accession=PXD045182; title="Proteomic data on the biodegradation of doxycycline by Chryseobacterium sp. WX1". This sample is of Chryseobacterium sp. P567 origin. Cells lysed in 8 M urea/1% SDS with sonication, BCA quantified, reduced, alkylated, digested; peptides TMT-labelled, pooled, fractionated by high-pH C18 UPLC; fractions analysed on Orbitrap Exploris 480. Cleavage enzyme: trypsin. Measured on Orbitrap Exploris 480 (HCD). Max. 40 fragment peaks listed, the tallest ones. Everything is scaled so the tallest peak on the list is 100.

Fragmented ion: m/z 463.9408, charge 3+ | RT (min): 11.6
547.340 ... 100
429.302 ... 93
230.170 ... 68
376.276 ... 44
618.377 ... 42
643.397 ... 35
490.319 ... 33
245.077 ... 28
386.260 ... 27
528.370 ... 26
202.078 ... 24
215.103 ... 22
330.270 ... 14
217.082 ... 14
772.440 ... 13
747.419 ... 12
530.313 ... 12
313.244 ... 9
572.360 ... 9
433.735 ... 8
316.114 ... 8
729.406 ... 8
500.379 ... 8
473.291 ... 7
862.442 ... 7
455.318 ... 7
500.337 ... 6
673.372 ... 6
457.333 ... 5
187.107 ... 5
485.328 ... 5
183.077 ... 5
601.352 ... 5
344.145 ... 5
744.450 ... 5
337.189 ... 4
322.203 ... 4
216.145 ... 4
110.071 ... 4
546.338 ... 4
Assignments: 187.107 -> int. VD-CO | 215.103 -> int. VD | 217.082 -> int. DE-CO | 230.170 -> whole tag | 245.077 -> int. DE | 316.114 -> int. DEA | 322.203 -> b4(2+) | 344.145 -> int. VDE | 376.276 -> y1 | 429.302 -> b2 | 457.333 -> int. K(+229.16)V | 473.291 -> y2-NH3 | 490.319 -> y2 | 500.379 -> a3 | 528.370 -> b3 | 530.313 -> y3-NH3 | 547.340 -> y3 | 572.360 -> int. K(+229.16)VD | 601.352 -> y4-NH3 | 618.377 -> y4 | 643.397 -> b4 | 729.406 -> y5-H2O | 744.450 -> a5 | 747.419 -> y5 | 772.440 -> b5 | 862.442 -> y6
Candidate sequences:
1. AK(+229.16)VDEAGNK(+229.16) 99%
Chemical formula: C54[13C]8H106N14[15N]2O19 | Precursor error: -1.7 ppm | Intensity explained: 83% | Bond coverage: 7 of 8 | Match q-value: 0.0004 | Protein match: YtxH domain-containing protein (EU348_19530, A0A411DSD3) | Location: 63-71 | Measured neutral mass: 1388.801 Da